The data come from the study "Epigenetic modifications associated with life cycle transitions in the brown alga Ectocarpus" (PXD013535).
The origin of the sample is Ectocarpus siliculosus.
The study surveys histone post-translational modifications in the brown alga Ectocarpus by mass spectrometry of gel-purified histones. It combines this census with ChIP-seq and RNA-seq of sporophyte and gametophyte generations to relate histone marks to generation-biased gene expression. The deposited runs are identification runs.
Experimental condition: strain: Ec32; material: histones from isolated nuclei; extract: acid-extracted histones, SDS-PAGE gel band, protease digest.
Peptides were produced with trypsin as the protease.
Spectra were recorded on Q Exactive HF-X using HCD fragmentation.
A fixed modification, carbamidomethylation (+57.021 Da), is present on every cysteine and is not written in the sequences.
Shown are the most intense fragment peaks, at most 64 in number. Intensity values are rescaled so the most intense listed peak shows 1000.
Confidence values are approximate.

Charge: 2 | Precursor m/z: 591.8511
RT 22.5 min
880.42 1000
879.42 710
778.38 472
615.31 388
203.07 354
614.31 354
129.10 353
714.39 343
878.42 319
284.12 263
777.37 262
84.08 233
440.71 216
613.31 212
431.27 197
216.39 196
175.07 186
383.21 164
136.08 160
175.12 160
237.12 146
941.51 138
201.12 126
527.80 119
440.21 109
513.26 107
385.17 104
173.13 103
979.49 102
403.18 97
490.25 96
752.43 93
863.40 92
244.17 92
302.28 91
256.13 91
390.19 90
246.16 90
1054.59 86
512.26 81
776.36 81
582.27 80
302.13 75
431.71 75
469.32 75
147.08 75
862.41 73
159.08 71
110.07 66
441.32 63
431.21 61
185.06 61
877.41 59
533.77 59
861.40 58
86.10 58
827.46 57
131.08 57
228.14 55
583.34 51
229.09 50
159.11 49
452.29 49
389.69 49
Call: KLNLPADQRK
ID confidence: probable
Modified residues: none | Precursor error: -0.3 ppm | Intensity explained: 19% | Cleavages seen: 5 of 9 | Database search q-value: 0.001 | Taxon: Ectocarpus siliculosus | Neutral mass: 1181.688 Da | Order not shown by the fragments: P5-D7, Q8-K10
Ions assigned: 129.10 (y1-H2O), 714.39 (y6), 84.08 (immonium K-NH3), 431.27 (y3), 941.51 (y8), 527.80 (y9++), 752.43 (b7), 1054.59 (y9), 469.32 (b4), 441.32 (a4), 86.10 (immonium L/I), 827.46 (y7), 583.34 (precursor-NH3++), 452.29 (b4-NH3)